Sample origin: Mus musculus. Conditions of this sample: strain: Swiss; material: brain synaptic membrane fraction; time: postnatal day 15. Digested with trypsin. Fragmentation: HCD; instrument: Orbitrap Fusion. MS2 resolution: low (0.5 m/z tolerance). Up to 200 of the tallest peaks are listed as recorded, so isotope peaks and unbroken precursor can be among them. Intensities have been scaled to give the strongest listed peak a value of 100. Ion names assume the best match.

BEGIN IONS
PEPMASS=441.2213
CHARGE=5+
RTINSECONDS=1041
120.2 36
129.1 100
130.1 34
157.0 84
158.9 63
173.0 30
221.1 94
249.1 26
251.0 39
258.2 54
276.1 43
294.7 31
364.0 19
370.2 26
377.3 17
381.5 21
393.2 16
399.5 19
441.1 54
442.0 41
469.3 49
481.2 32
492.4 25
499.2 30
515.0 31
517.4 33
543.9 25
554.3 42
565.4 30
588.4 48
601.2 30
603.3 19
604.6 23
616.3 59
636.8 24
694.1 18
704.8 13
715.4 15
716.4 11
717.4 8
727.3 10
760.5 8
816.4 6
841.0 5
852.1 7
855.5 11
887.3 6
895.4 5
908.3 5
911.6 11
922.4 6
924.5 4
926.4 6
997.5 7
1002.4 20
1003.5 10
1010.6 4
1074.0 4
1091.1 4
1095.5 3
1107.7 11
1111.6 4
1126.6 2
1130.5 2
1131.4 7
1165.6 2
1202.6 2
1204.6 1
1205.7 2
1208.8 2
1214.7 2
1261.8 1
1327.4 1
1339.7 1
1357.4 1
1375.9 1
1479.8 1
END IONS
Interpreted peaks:
120.2 → imm(F)
129.1 → y1-H2O+
221.1 → a2+
249.1 → b2+
276.1 → y2+
492.4 → y4+ or b10-H2O++
601.2 → y10++ or b12++
603.3 → y5-H2O+
636.8 → y11++
694.1 → y12++
816.4 → b8+
841.0 → y16-H2O++
887.3 → y7+
1002.4 → y8+
1003.5 → y8+ M+1
1130.5 → y9+
ID: TFVRGGVVNAAKDEHETDEK
Posterior probability: 0.99
Alternative assignments: n/a
Modifications: none; Molecular formula: C93H148N28O34; Theoretical neutral mass: 2201.0713 Da; Error: -0.5 ppm; Intensity explained: 29%; Backbone bonds with an ion: 7 of 19; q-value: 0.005; Source protein: U2 snRNP-associated SURP motif-containing protein (U2surp, Q6NV83); Residues: 134-153; Neutral mass: 2201.070 Da; Order not fixed by the main ion series: T1-F2, V3-V8, E14-D18, E19-K20